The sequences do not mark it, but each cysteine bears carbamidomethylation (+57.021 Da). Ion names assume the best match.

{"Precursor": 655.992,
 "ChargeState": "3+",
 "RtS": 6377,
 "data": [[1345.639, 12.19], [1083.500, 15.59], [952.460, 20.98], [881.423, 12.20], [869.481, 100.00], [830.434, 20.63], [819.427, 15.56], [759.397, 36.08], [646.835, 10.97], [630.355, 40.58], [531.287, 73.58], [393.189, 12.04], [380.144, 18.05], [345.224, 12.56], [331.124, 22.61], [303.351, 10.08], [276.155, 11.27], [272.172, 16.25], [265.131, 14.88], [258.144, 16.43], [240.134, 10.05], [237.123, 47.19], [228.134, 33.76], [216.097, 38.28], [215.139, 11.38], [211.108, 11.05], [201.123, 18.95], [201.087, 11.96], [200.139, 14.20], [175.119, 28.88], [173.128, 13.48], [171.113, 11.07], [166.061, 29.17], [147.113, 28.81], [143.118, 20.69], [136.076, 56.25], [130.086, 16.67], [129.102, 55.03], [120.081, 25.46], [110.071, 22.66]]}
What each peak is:
y1 175.119
y3 345.224
y5 531.287
y6 630.355
y7 759.397
y8 830.434
y13 1345.639
b3 380.144
a2 237.123
Y immonium 136.076
Shortlist:
- TYDLKPEMSAAEVGEAVR (confidence 90%)
Chemical formula: C84H136N22O30S | Theoretical neutral mass: 1964.9513 Da | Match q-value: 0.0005 | Precursor neutral mass: 1964.954 Da

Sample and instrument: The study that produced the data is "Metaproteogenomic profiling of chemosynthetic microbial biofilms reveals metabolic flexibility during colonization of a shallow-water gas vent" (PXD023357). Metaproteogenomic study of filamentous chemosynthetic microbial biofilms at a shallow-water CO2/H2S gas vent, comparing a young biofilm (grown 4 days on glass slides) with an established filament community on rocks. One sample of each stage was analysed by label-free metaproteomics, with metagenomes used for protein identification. Peptides were generated by digestion with trypsin.